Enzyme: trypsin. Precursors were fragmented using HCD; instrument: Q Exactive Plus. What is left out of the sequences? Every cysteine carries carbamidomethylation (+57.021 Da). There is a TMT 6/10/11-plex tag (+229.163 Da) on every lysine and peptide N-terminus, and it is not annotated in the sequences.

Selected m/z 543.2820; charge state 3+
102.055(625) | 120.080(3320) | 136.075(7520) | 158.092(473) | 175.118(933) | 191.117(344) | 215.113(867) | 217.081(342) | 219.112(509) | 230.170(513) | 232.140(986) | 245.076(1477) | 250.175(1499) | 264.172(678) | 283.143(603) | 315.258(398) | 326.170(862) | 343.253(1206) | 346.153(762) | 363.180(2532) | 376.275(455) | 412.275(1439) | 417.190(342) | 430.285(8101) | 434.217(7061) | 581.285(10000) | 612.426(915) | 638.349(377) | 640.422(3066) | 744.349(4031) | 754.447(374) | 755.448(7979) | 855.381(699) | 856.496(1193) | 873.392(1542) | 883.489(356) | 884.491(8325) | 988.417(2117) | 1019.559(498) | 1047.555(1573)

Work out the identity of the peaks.
175.118 y(1)+ +R; 232.140 y(2)+ +G; 363.180 y(3)+ +M; 434.217 y(4)+ +A; 581.285 y(5)+ +F; 744.349 y(6)+ +Y; 873.392 y(7)+ +E; 988.417 y(8)+ +D; 343.253 b(1)+ +L; 430.285 b(2)+ +S; 640.422 b(4)+ +PL; 755.448 b(5)+ +D; 884.491 b(6)+ +E; 1047.555 b(7)+ +Y; 158.092 y(1)-NH3+; 215.113 y(2)-NH3+; 346.153 y(3)-NH3+; 417.190 y(4)-NH3+; 855.381 y(7)-H2O+; 412.275 b(2)-H2O+; 315.258 a(1)+; 612.426 a(4)+; 856.496 a(6)+; 1019.559 a(7)+; 191.117 internal FA-CO; 217.081 internal DE-CO; 219.112 internal FA; 245.076 internal DE; 326.170 internal PLD; 102.055 imm(E); 120.080 imm(F); 136.075 imm(Y); 230.170 cleaved tag

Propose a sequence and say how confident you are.
LSPLDEYFAMGR
How sure: 99%